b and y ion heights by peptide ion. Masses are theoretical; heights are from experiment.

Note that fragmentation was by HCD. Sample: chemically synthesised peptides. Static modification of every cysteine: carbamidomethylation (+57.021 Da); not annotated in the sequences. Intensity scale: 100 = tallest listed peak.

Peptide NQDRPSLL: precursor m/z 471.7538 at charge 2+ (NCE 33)
(132.1019 100) [y1]
(243.1088 17) [b2]
(245.1860 19) [y2]
(257.6221 1) [b4(2+)]
(306.1484 2) [b5(2+)]
(332.2180 1) [y3]
(349.6645 6) [b6(2+)]
(358.1357 2) [b3]
(429.2708 11) [y4]
(514.2368 15) [b4]
(585.3719 27) [y5]
(611.2896 3) [b5]
(698.3217 37) [b6]
(700.3988 98) [y6]
(811.4057 30) [b7]
(828.4574 13) [y7]

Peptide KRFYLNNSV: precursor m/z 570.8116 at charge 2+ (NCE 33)
(118.0863 20) [y1]
(205.1183 59) [y2]
(285.2033 9) [b2]
(319.1612 5) [y3]
(354.7132 8) [b5(2+)]
(411.7347 16) [b6(2+)]
(432.2718 6) [b3]
(468.7561 31) [b7(2+)]
(512.2722 33) [b8(2+)]
(595.3351 31) [b4]
(708.4191 57) [b5]
(822.4621 100) [b6]
(936.5050 61) [b7]
(1012.5211 7) [y8]
(1023.5370 8) [b8]

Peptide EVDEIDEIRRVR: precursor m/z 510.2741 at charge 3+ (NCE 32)
(175.1190 9) [y1]
(229.1183 7) [b2]
(274.1874 1) [y2]
(350.2405 11) [y5(2+)]
(414.7617 27) [y6(2+)]
(472.2752 22) [y7(2+)]
(528.8173 33) [y8(2+)]
(593.3386 32) [y9(2+)]
(650.8521 100) [y10(2+)]
(677.8517 1) [b11(2+)]
(700.3862 8) [y11(2+)]

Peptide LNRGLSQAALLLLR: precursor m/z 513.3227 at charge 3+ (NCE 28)
(175.1190 8) [y1]
(257.6892 5) [y4(2+)]
(277.6741 1) [b5(2+)]
(288.2030 18) [y2]
(314.2312 7) [y5(2+)]
(321.1901 3) [b6(2+)]
(349.7498 1) [y6(2+)]
(385.2194 16) [b7(2+)]
(401.2871 59) [y3]
(420.7379 27) [b8(2+)]
(441.2568 3) [b4]
(449.2976 1) [y8(2+)]
(456.2565 21) [b9(2+)]
(512.7985 18) [b10(2+)]
(514.3712 100) [y4]
(554.3409 15) [b5]
(569.3406 3) [b11(2+)]
(627.4552 89) [y5]
(641.3729 12) [b6]
(655.9170 2) [y12(2+)]
(698.4923 62) [y6]
(712.9384 5) [y13(2+)]
(840.4686 19) [b8]
(897.5880 3) [y8]
(911.5057 31) [b9]
(1024.5898 10) [b10]
(1137.6738 1) [b11]

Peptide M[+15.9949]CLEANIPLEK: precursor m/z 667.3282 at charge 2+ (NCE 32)
(147.1128 15) [y1]
(276.1554 15) [y2]
(308.0733 39) [b2]
(389.2395 6) [y3]
(421.1574 27) [b3]
(486.2922 100) [y4]
(599.3763 7) [y5]
(621.2371 4) [b5]
(735.2800 5) [b6]
(784.4564 21) [y7]
(848.3641 8) [b7]
(913.4989 29) [y8]
(1026.5830 20) [y9]
(1058.5009 2) [b9]
(1186.6136 5) [y10]

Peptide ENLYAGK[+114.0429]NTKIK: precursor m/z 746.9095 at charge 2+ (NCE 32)
(147.1128 18) [y1]
(244.0928 94) [b2]
(260.1969 16) [y2]
(357.1768 46) [b3]
(388.2918 8) [y3]
(423.2638 1) [y6(2+)]
(451.7745 4) [y7(2+)]
(487.2931 11) [y8(2+)]
(489.3395 8) [y4]
(520.2402 5) [b4]
(568.8248 20) [y9(2+)]
(591.2773 3) [b5]
(603.3824 16) [y5]
(625.3668 16) [y10(2+)]
(648.2988 3) [b6]
(673.8568 2) [b11(2+)]
(682.3882 4) [y11(2+)]
(845.5203 11) [y6]
(890.4366 2) [b7]
(902.5418 73) [y7]
(973.5789 100) [y8]
(1136.6422 69) [y9]
(1233.6222 1) [b10]
(1249.7263 10) [y10]
(1346.7063 4) [b11]

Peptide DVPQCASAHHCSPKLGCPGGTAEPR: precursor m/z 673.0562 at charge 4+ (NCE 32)
(175.1190 6) [y1]
(215.1026 19) [b2]
(272.1717 70) [y2]
(392.7010 38) [y8(2+)]
(401.2143 4) [y3]
(472.2514 8) [y4]
(472.7164 6) [y9(2+)]
(573.2991 6) [y5]
(575.2716 23) [y16(3+)]
(620.9579 4) [y17(3+)]
(630.3206 15) [y6]
(670.3430 11) [y13(2+)]
(673.6476 8) [y19(3+)]
(687.3420 17) [y7]
(697.3267 11) [y20(3+)]
(713.8590 9) [y14(2+)]
(750.6702 53) [y21(3+)]
(784.3948 68) [y8]
(788.3432 23) [b14(2+)]
(793.3564 21) [y22(3+)]
(793.8743 15) [y15(2+)]
(825.7073 100) [y23(3+)]
(829.3509 2) [b8]
(862.4038 15) [y16(2+)]
(930.9332 8) [y17(2+)]
(944.4254 4) [y9]
(966.4518 4) [y18(2+)]
(1001.4469 15) [y10]
(1009.9678 6) [y19(2+)]
(1045.4863 6) [y20(2+)]
(1103.4688 6) [b10]
(1114.5310 9) [y11]
(1125.5017 15) [y21(2+)]
(1189.5310 2) [y22(2+)]
(1339.6787 4) [y13]

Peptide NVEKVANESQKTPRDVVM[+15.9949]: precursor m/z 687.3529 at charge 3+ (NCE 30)
(166.0532 96) [y1]
(214.1186 72) [b2]
(265.1216 26) [y2]
(343.1612 39) [b3]
(364.1901 7) [y3]
(442.7273 9) [b8(2+)]
(471.2562 22) [b4]
(481.2604 15) [y8(2+)]
(570.3246 30) [b5]
(588.8057 35) [y10(2+)]
(641.3617 15) [b6]
(664.8439 39) [b12(2+)]
(710.3484 20) [y12(2+)]
(732.3709 81) [y6]
(745.8670 57) [y13(2+)]
(795.4012 100) [y14(2+)]
(833.4186 78) [y7]
(848.9343 17) [b15(2+)]
(859.4487 85) [y15(2+)]
(884.4472 20) [b8]
(898.4685 43) [b16(2+)]
(923.9700 61) [y16(2+)]
(948.0027 67) [b17(2+)]
(961.5135 35) [y8]
(1089.5721 7) [y9]
(1099.5378 15) [b10]

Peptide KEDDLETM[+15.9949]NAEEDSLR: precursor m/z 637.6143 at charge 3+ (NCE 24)
(175.1190 8) [y1]
(375.2350 15) [y3]
(490.2620 23) [y4]
(540.7349 8) [y9(2+)]
(546.7293 23) [b9(2+)]
(582.2479 62) [b10(2+)]
(591.2588 15) [y10(2+)]
(601.2828 23) [b5]
(619.3046 77) [y5]
(730.3254 38) [b6]
(748.3472 100) [y6]
(819.3843 23) [y7]
(831.3730 23) [b7]
(933.4272 31) [y8]
(978.4084 15) [b8]

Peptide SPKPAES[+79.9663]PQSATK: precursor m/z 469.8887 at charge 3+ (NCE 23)
(147.1128 22) [y1]
(157.0972 19) [b3(2+)]
(185.0921 19) [b2]
(248.1605 16) [y2]
(305.6634 14) [b6(2+)]
(313.1870 15) [b3]
(316.1741 100) [y6(2+)]
(319.1976 15) [y3]
(389.1626 9) [b7(2+)]
(406.2296 83) [y4]
(481.2769 24) [b5]
(501.7182 13) [b9(2+)]
(534.2882 30) [y5]
(548.2396 18) [y10(2+)]
(610.3195 26) [b6]
(612.2870 52) [y11(2+)]
(631.3409 42) [y6]
(660.8134 29) [y12(2+)]

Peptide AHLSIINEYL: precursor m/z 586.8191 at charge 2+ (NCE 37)
(132.1019 52) [y1]
(209.1033 95) [b2]
(295.1652 46) [y2]
(322.1874 100) [b3]
(409.2194 80) [b4]
(522.3035 67) [b5]
(635.3875 56) [b6]
(749.4304 50) [b7]
(878.4730 45) [b8]

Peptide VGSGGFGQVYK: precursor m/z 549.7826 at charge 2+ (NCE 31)
(147.1128 19) [y1]
(157.0972 47) [b2]
(244.1292 10) [b3]
(301.1506 2) [b4]
(310.1761 32) [y2]
(371.2001 5) [y6(2+)]
(399.7109 2) [y7(2+)]
(409.2445 14) [y3]
(428.2216 2) [y8(2+)]
(471.7376 5) [y9(2+)]
(500.2484 2) [y10(2+)]
(505.2405 1) [b6]
(537.3031 5) [y4]
(594.3246 46) [y5]
(690.3206 6) [b8]
(741.3930 28) [y6]
(789.3890 2) [b9]
(798.4145 38) [y7]
(855.4359 49) [y8]
(942.4680 53) [y9]
(999.4894 100) [y10]

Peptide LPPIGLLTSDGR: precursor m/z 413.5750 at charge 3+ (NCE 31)
(175.1190 36) [y1]
(211.1441 79) [b2]
(232.1404 100) [y2]
(308.1969 10) [b3]
(347.1674 26) [y3]
(434.1994 14) [y4]
(478.3024 29) [b5]
(535.2471 19) [y5]
(591.3865 14) [b6]
(648.3311 7) [y6]
(761.4152 2) [y7]
(818.4366 10) [y8]
(931.5208 2) [y9]

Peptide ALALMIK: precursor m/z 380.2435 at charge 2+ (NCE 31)
(147.1128 24) [y1]
(185.1284 70) [b2]
(256.1656 6) [b3]
(260.1969 46) [y2]
(391.2374 33) [y3]
(504.3214 25) [y4]
(575.3585 100) [y5]
(688.4426 9) [y6]